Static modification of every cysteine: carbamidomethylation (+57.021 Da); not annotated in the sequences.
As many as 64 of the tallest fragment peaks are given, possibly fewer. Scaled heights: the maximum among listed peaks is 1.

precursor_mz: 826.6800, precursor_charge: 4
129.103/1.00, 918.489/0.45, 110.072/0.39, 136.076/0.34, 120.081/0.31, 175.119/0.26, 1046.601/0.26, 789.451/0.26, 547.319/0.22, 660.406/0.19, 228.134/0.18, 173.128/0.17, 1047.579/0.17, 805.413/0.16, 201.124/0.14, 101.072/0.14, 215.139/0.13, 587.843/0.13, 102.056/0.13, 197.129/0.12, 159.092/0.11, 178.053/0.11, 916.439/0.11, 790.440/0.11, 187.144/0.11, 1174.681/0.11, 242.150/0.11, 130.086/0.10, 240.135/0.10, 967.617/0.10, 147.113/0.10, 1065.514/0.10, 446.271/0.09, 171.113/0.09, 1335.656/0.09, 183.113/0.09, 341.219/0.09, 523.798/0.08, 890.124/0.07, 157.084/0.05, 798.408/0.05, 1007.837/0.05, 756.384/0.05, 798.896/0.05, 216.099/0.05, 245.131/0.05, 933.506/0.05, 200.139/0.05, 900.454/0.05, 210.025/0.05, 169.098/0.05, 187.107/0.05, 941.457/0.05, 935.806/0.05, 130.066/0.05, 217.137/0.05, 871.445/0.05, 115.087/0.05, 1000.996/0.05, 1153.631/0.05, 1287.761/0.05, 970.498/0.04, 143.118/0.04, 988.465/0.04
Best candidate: IGITNHDEYSLVRELMEEKKEEITGTLR
Assignment confidence: very likely
Modifications: none; Theoretical neutral mass: 3302.6817 Da; Mass error: +2.8 ppm; Intensity explained: 54%; Measured neutral mass: 3302.691 Da
Assignments:
129.103/1.00 [unassigned], 918.489/0.45 [y8], 110.072/0.39 [imm H], 136.076/0.34 [imm Y], 120.081/0.31 [unassigned], 175.119/0.26 [y1], 1046.601/0.26 [y9], 789.451/0.26 [y7], 547.319/0.22 [y5], 660.406/0.19 [y6], 228.134/0.18 [unassigned], 173.128/0.17 [internal-SL-CO], 1047.579/0.17 [unassigned], 805.413/0.16 [b14-H2O^2], 201.124/0.14 [internal-SL], 101.072/0.14 [unassigned], 215.139/0.13 [internal-IT], 587.843/0.13 [y10^2], 102.056/0.13 [imm E], 197.129/0.12 [internal-IT-H2O], 159.092/0.11 [unassigned], 178.053/0.11 [unassigned], 916.439/0.11 [unassigned], 790.440/0.11 [unassigned], 187.144/0.11 [internal-IT-CO], 1174.681/0.11 [y10], 242.150/0.11 [unassigned], 130.086/0.10 [unassigned], 240.135/0.10 [unassigned], 967.617/0.10 [unassigned], 147.113/0.10 [unassigned], 1065.514/0.10 [b18^2], 446.271/0.09 [y4], 171.113/0.09 [b2], 1335.656/0.09 [unassigned], 183.113/0.09 [internal-SL-H2O], 341.219/0.09 [unassigned], 523.798/0.08 [y9^2], 890.124/0.07 [y22^3], 157.084/0.05 [unassigned], 798.408/0.05 [y27^4], 1007.837/0.05 [unassigned], 756.384/0.05 [unassigned], 798.896/0.05 [unassigned], 216.099/0.05 [internal-TN], 245.131/0.05 [internal-LM], 933.506/0.05 [unassigned], 200.139/0.05 [unassigned], 900.454/0.05 [unassigned], 210.025/0.05 [unassigned], 169.098/0.05 [unassigned], 187.107/0.05 [unassigned], 941.457/0.05 [unassigned], 935.806/0.05 [y23^3], 130.066/0.05 [unassigned], 217.137/0.05 [internal-LM-CO], 871.445/0.05 [unassigned], 115.087/0.05 [unassigned], 1000.996/0.05 [b17^2], 1153.631/0.05 [unassigned], 1287.761/0.05 [unassigned], 970.498/0.04 [unassigned], 143.118/0.04 [a2], 988.465/0.04 [unassigned]

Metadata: Sample source (organism): Homo sapiens. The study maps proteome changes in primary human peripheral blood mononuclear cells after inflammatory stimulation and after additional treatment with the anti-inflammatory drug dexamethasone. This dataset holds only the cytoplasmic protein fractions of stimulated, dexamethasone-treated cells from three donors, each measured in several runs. Recorded for this sample: material: peripheral blood mononuclear cells; treatment: inflammatory stimulation plus dexamethasone; extract: cytoplasmic proteins. Enzyme: trypsin. Fragmentation was carried out by HCD.